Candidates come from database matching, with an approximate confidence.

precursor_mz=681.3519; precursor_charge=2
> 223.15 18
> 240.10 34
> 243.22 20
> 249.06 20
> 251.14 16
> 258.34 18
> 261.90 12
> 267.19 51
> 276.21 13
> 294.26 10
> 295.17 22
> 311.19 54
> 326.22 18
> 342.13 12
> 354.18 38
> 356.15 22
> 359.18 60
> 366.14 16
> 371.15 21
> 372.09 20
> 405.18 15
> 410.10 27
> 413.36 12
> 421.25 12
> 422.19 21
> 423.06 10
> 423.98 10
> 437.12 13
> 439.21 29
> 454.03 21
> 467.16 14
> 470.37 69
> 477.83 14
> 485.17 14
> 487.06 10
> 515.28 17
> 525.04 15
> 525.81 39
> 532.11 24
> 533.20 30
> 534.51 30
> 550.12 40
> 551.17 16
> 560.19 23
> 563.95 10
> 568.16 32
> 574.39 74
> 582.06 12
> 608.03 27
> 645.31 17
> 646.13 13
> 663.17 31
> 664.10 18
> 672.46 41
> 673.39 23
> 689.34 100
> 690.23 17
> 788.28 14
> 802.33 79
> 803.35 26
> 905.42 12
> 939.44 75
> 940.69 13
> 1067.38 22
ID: FFQHIDSKPSR
Est. probability: 0.99
Molecular formula: C62H92N18O17
Theoretical neutral mass: 1360.6888 Da
Precursor error: +0.3 ppm
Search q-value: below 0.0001
Organism: Bacillus subtilis
Observed mass: 1360.689 Da
Matched peaks: 359.18 y3+ +PSR; 574.39 y5+ +SK; 689.34 y6+ +D; 802.33 y7+ +I; 939.44 y8+ +H; 470.37 y8++; 1067.38 y9+ +Q; 534.51 y9++; 608.03 y10++ +F; 295.17 b2+ +FF; 560.19 b4+ +QH; 788.28 b6+ +ID; 342.13 y3-NH3+; 405.18 b3-H2O+; 267.19 a2+; 672.46 prec-H2O++; 690.23 y6+ iso1; 803.35 y7+ iso1

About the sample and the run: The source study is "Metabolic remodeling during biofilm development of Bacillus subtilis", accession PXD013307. Sample origin: Bacillus subtilis subsp. subtilis NCIB 3610 = ATCC 6051 = DSM 10. Recorded for this sample: strain: NCIB 3610; material: pellicle biofilm cells; time: 32 h. The peptides come from proteins digested with trypsin. MS2 fragmentation method: HCD. Low-resolution MS/MS; allow 0.5 m/z on fragment masses.